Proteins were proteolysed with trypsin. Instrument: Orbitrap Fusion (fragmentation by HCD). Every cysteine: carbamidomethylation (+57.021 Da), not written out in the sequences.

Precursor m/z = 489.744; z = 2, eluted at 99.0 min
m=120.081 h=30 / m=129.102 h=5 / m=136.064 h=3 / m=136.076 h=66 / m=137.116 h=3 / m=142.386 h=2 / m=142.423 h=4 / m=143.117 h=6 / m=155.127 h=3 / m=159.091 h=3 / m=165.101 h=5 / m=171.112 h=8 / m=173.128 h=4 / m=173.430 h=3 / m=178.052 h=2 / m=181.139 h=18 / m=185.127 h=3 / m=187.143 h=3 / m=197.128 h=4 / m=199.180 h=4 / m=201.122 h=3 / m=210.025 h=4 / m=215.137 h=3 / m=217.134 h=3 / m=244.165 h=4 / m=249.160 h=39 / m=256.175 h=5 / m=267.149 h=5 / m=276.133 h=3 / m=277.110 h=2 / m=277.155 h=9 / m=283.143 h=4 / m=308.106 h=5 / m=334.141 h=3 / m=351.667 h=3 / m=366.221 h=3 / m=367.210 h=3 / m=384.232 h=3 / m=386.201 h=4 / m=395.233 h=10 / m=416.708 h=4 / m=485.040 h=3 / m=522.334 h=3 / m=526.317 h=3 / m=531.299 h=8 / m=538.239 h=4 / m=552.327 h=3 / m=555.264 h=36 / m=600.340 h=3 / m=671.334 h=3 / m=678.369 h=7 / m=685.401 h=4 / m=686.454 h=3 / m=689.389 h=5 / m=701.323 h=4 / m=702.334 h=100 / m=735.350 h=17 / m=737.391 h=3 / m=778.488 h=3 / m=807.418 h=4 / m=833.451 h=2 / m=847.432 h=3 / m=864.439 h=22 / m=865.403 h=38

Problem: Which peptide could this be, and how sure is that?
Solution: LYFCVDR[+6.0201] (98%)

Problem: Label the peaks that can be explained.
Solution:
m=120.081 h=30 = F immonium / m=129.102 h=5 = n/a / m=136.064 h=3 = n/a / m=136.076 h=66 = Y immonium / m=137.116 h=3 = n/a / m=142.386 h=2 = n/a / m=142.423 h=4 = n/a / m=143.117 h=6 = n/a / m=155.127 h=3 = n/a / m=159.091 h=3 = n/a / m=165.101 h=5 = n/a / m=171.112 h=8 = n/a / m=173.128 h=4 = n/a / m=173.430 h=3 = n/a / m=178.052 h=2 = n/a / m=181.139 h=18 = y(1) / m=185.127 h=3 = n/a / m=187.143 h=3 = n/a / m=197.128 h=4 = n/a / m=199.180 h=4 = n/a / m=201.122 h=3 = n/a / m=210.025 h=4 = n/a / m=215.137 h=3 = n/a / m=217.134 h=3 = n/a / m=244.165 h=4 = n/a / m=249.160 h=39 = a(2) / m=256.175 h=5 = n/a / m=267.149 h=5 = n/a / m=276.133 h=3 = n/a / m=277.110 h=2 = n/a / m=277.155 h=9 = b(2) / m=283.143 h=4 = n/a / m=308.106 h=5 = internal-FC / m=334.141 h=3 = n/a / m=351.667 h=3 = y(5)++ / m=366.221 h=3 = n/a / m=367.210 h=3 = n/a / m=384.232 h=3 = n/a / m=386.201 h=4 = n/a / m=395.233 h=10 = y(3) / m=416.708 h=4 = n/a / m=485.040 h=3 = n/a / m=522.334 h=3 = n/a / m=526.317 h=3 = n/a / m=531.299 h=8 = n/a / m=538.239 h=4 = y(4)-NH3 / m=552.327 h=3 = n/a / m=555.264 h=36 = y(4) / m=600.340 h=3 = n/a / m=671.334 h=3 = n/a / m=678.369 h=7 = n/a / m=685.401 h=4 = n/a / m=686.454 h=3 = n/a / m=689.389 h=5 = n/a / m=701.323 h=4 = n/a / m=702.334 h=100 = y(5) / m=735.350 h=17 = n/a / m=737.391 h=3 = n/a / m=778.488 h=3 = n/a / m=807.418 h=4 = n/a / m=833.451 h=2 = n/a / m=847.432 h=3 = n/a / m=864.439 h=22 = n/a / m=865.403 h=38 = y(6)

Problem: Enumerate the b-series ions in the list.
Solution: b2.

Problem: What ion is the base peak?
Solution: The identity of the m/z 702.334 peak is y(5): the last 5 residues (FCVDR), charge 1+.

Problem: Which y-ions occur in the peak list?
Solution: y1, y3, y4, y5 and y6.

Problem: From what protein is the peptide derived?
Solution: Insulin receptor substrate 4 (IRS4, O14654), residues 655 to 661.